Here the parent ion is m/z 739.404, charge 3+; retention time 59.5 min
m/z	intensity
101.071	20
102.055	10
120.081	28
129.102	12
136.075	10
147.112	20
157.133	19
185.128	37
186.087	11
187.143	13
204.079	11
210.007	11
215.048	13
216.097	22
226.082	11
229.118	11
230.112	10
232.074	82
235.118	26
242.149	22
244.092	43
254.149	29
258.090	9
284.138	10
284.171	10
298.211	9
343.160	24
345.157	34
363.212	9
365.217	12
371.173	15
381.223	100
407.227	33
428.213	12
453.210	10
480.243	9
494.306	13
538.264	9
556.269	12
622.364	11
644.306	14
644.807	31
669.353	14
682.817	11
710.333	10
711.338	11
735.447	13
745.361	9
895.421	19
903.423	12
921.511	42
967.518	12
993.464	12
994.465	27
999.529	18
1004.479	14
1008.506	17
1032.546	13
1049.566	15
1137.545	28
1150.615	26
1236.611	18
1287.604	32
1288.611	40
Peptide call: LAIQNELANVTQGEIQIPHK
Match confidence: high, 99%
Could also be: none in contention
Modified residues: none
Monoisotopic mass: 2215.1961 Da
Cleavages seen: 13 of 19
Residues whose order the peaks leave open: L1-A2, Q4-E6, L7-N9, G13-E14
Assignments:
147.112,y1 +K
284.171,y2 +H
381.223,y3 +P
494.306,y4 +I
622.364,y5 +Q
735.447,y6 +I
921.511,y8 +GE
1049.566,y9 +Q
1150.615,y10 +T
185.128,b2 +LA
298.211,b3 +I
669.353,b6 +QNE
967.518,b9 +LAN
129.102,y1-H2O
363.212,y3-H2O
1032.546,y9-NH3
157.133,a2
428.213,internal-NELA
101.071,immonium Q
102.055,immonium E

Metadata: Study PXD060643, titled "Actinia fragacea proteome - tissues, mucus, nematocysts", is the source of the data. This sample is of Actinia fragacea origin. Sample details: extract: SDT buffer protein extract, trypsin digest. Digestion protease: trypsin. Mass spectrometer Q Exactive HF, fragmentation HCD.